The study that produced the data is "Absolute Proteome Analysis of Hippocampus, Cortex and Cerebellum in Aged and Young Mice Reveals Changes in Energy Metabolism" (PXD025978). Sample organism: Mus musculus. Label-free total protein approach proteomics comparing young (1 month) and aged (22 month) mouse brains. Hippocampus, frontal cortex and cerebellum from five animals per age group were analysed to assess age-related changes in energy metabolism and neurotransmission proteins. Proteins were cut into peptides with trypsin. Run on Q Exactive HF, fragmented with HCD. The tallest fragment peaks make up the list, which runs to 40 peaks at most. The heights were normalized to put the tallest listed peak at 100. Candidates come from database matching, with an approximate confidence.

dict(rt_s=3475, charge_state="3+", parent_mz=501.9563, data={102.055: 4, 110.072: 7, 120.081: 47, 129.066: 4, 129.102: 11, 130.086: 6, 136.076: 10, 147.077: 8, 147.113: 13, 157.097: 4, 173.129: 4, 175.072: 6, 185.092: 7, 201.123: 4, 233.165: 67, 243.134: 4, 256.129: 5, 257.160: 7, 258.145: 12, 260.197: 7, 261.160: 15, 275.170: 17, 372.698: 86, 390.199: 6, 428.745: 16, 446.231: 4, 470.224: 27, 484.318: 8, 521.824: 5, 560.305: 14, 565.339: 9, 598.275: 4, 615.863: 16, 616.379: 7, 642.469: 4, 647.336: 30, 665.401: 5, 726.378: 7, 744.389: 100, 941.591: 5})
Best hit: SSVTSTGNQLLRLK
Chance of being right: 90%
Error: +3.6 ppm
Protein match: Nesprin-1 (Syne1, Q6ZWR6)
Residues: 6860-6873
Protein's organism: Mus musculus
Precursor neutral mass: 1502.847 Da
Fragment assignments: 147.11 -> y1, 260.20 -> y2, 642.47 -> y5, 941.59 -> y8, 521.82 -> y9++, 565.34 -> y10++, 615.86 -> y11++, 665.40 -> y12++, 175.07 -> b2, 129.10 -> y1-H2O, 130.09 -> y1-NH3, 256.13 -> b3-H2O, 147.08 -> a2